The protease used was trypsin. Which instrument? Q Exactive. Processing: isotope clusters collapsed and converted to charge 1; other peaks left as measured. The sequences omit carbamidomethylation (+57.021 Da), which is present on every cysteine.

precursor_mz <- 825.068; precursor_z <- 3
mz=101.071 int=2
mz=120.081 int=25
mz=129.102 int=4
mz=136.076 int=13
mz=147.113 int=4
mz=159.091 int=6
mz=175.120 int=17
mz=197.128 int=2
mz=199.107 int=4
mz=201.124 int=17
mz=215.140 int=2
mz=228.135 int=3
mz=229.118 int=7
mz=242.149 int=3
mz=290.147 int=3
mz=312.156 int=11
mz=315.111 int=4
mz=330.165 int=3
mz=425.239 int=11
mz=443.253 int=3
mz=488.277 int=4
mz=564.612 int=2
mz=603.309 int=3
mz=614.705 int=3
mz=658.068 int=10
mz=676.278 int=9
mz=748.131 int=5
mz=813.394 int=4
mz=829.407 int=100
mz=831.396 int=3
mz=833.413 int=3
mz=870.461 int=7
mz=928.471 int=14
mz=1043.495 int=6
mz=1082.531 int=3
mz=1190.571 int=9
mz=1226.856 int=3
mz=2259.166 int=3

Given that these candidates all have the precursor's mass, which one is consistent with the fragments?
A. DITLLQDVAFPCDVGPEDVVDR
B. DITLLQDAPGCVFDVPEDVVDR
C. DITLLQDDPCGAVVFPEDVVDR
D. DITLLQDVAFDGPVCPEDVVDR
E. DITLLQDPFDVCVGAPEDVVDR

Option: B; peptide: DITLLQDAPGCVFDVPEDVVDR.

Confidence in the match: 0.99
Annotated peaks: y7 829.407 | imm(F) 120.081 | a2 201.124 | y1 175.120 | y8 928.471 | b4-H2O 425.239 | b3-H2O 312.156 | y10 1190.571 | internal PGCVFD 676.278 | b2 229.118 | b8 870.461 | y9 1043.495 | internal PGC 315.111 | y4 488.277 | b4 443.253 | y5 603.309 | y2 290.147 | internal LQ 242.149 | b3 330.165 | imm(Q) 101.071 | internal VP 197.128 | internal IT 215.140